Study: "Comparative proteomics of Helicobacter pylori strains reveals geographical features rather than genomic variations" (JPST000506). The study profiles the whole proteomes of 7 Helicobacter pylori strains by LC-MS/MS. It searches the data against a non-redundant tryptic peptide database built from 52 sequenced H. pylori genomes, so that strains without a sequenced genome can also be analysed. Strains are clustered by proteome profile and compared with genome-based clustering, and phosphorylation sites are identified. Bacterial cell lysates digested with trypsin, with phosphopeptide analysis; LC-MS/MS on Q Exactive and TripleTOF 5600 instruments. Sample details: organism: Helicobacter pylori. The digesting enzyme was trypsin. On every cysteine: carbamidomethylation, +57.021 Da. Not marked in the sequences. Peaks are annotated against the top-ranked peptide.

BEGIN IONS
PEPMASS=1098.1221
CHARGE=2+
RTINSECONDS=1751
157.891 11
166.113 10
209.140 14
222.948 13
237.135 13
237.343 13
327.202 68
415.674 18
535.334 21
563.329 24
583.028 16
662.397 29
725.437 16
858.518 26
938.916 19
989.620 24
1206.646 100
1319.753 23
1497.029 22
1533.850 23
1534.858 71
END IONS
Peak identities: y13 1533.850; b3 +VIN 327.202; b5 +VH 563.329; b6 +V 662.397; b9 +TLI 989.620; b8-H2O 858.518; a5 535.334; int VH-CO 209.140; int VH 237.135
First choice: VINVHVTLIPYIQTTNELK
Posterior probability: 60%